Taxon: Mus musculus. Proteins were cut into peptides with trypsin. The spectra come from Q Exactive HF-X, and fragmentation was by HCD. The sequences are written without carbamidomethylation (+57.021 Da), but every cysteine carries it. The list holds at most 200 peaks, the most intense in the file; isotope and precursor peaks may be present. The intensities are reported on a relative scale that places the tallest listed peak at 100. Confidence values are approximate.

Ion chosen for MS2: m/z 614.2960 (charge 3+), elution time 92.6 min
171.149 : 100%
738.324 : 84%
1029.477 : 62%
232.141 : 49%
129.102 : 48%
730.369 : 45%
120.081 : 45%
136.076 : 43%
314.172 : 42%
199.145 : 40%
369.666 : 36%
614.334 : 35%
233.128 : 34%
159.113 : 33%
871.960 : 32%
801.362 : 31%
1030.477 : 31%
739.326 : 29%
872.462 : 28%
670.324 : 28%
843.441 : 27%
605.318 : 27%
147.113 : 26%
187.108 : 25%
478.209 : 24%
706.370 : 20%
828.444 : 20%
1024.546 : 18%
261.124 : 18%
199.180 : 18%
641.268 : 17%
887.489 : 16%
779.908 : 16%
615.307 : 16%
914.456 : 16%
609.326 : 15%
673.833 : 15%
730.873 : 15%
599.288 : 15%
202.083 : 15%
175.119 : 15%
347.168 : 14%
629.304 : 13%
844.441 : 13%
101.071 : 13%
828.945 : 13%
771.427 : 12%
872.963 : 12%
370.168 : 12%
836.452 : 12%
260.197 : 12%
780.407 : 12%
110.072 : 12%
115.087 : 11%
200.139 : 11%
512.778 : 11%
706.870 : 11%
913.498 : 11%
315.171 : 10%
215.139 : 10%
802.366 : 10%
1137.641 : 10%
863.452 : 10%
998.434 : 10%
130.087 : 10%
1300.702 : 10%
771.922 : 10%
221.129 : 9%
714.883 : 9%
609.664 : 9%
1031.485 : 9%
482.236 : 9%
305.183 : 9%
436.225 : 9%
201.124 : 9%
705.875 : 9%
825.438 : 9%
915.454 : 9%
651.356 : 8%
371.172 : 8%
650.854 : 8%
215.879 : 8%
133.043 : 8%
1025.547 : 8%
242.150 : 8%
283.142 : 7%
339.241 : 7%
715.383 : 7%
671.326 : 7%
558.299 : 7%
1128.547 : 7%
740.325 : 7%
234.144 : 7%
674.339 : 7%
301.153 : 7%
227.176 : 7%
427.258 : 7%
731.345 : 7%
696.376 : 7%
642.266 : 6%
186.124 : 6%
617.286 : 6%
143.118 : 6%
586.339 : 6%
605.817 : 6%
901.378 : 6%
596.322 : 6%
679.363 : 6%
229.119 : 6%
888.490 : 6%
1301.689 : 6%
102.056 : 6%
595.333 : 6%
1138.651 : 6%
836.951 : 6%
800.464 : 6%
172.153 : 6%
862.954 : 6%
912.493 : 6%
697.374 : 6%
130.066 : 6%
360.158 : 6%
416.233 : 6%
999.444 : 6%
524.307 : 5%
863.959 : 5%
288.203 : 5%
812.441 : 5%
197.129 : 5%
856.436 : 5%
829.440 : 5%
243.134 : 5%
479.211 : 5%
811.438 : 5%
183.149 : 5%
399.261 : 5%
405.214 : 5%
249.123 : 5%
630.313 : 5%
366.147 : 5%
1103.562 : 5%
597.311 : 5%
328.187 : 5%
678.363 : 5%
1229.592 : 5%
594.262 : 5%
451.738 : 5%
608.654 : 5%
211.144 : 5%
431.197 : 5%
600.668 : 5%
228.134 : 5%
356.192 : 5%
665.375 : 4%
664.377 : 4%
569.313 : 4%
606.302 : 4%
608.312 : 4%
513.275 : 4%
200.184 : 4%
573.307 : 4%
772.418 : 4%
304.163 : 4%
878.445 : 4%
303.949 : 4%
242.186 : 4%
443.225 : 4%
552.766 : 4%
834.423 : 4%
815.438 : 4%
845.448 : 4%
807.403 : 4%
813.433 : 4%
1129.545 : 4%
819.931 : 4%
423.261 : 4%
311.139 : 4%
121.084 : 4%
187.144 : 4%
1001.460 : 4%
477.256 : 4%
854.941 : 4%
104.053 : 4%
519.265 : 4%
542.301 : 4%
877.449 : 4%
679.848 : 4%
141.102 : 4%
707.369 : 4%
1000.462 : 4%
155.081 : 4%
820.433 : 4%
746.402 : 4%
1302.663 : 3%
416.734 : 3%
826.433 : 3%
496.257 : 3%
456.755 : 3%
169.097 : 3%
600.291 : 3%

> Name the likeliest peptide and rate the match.
GKYFVTFPYPYMN(+0.98)GR
Estimated confidence: 99%
Lower-ranked matches: n/a

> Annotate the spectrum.
immonium M	104.053
immonium F	120.081
immonium F M+1	121.084
immonium Y	136.076
b2-NH3	169.097
y1	175.119
b2	186.124
y2	232.141
y3	347.168
y6^2	369.666
y6^2 M+1	370.168
y4	478.209
y4 M+1	479.211
b4	496.257
y5	641.268
y5 M+1	642.266
b11-NH3^2	673.833
b11-NH3^2 M+1	674.339
b6-H2O	678.363
b6	696.376
b6 M+1	697.374
y6	738.324
y6 M+1	739.326
y6 M+2	740.325
b7-H2O	825.438
b7	843.441
b7 M+1	844.441
b7 M+2	845.448
y8	998.434
y8 M+1	999.444
b9	1103.562